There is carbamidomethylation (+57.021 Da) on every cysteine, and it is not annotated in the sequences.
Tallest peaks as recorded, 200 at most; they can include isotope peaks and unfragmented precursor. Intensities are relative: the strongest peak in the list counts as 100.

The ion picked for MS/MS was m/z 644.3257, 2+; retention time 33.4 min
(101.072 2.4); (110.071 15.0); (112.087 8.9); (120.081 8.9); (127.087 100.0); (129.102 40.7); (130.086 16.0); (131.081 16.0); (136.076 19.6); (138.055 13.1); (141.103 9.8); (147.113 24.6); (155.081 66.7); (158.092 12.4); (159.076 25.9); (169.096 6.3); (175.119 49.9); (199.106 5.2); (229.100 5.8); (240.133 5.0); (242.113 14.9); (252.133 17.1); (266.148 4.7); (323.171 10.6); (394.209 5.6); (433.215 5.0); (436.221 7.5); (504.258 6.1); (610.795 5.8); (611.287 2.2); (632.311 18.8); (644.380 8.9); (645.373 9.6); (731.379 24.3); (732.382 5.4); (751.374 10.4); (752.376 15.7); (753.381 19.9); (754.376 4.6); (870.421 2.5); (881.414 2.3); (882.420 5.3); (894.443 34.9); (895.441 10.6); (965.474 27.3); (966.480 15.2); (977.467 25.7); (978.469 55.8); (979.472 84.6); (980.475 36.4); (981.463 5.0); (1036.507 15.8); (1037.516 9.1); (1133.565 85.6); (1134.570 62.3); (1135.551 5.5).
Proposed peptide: GPPAAYVQASNGR (0.99)
Chemical formula: C55H86N18O18; Theoretical neutral mass: 1286.6367 Da; Backbone bonds with an ion: 9 of 12
Peak annotations: 175.119 is y1, 433.215 is y4, 504.258 is y5, 632.311 is y6, 731.379 is y7, 894.443 is y8, 965.474 is y9, 1036.507 is y10, 1133.565 is y11, 155.081 is b2, 252.133 is b3, 323.171 is b4, 394.209 is b5, 158.092 is y1-NH3, 127.087 is a2, 131.081 is internal AS-CO, 141.103 is internal PA-CO, 159.076 is internal AS, 169.096 is internal PA, 240.133 is internal PAA, 266.148 is internal PPA, 101.072 is imm(Q), 112.087 is imm(R-NH3), 136.076 is imm(Y), 732.382 is y7+i, 895.441 is y8+i, 966.480 is y9+i, 1037.516 is y10+i, 1134.570 is y11+i

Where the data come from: The sample was obtained from Arabidopsis thaliana. Sample details: strain: Col-0; material: roots; treatment: naphthyl acetic acid; dose: 5 µM; time: 3 days after treatment (17 days growth); medium: 0.3x Murashige and Skoog, 1% sucrose, liquid; extract: anti-GFP co-immunoprecipitation of crosslinked microsomes. The protease used was trypsin. Data were collected on Q Exactive.